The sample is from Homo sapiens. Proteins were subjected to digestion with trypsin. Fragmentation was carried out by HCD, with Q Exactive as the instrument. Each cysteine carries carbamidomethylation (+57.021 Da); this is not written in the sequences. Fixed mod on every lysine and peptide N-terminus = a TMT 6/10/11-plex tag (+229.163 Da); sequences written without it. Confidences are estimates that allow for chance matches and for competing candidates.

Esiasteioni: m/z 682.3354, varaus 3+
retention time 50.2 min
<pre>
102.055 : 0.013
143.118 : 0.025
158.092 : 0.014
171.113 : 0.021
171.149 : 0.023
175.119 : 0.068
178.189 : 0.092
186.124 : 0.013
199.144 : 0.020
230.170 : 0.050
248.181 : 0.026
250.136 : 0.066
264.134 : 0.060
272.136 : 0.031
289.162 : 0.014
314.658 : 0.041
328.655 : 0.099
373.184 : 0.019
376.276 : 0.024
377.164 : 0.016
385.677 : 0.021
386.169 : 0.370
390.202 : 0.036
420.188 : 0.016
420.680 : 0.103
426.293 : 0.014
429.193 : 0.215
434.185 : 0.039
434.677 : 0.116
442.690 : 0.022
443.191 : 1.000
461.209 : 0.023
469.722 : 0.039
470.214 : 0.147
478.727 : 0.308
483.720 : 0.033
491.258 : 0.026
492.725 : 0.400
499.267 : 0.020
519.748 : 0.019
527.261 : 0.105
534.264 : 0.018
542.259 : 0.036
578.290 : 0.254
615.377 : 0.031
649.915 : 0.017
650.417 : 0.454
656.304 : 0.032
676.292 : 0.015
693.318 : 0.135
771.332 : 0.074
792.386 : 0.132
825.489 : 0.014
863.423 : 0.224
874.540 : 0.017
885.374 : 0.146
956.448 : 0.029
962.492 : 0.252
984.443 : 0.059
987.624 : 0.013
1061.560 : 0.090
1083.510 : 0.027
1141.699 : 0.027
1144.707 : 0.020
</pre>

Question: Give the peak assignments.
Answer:
175.12 y1
289.16 y2
491.26 y4
578.29 y5
693.32 y6
792.39 y7
863.42 y8
962.49 y9
1061.56 y10
390.20 b1
527.26 b2
264.13 b2^2
656.30 b3
328.66 b3^2
771.33 b4
386.17 b4^2
885.37 b5
443.19 b5^2
984.44 b6
492.73 b6^2
1083.51 b7
542.26 b7^2
158.09 y1-17
272.14 y2-17
373.18 y3-17
676.29 y6-17
377.16 b4-18^2
434.19 b5-18^2
434.68 b5-17^2
483.72 b6-18^2
499.27 a2
956.45 a6
143.12 int(VA-28)
171.11 int(VA)
171.15 int(VV-28)
199.14 int(VV)
102.06 immonium E
230.17 tag ion

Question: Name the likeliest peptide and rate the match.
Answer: CHEDNVVVAVDSTTNR
Confidence: 0.99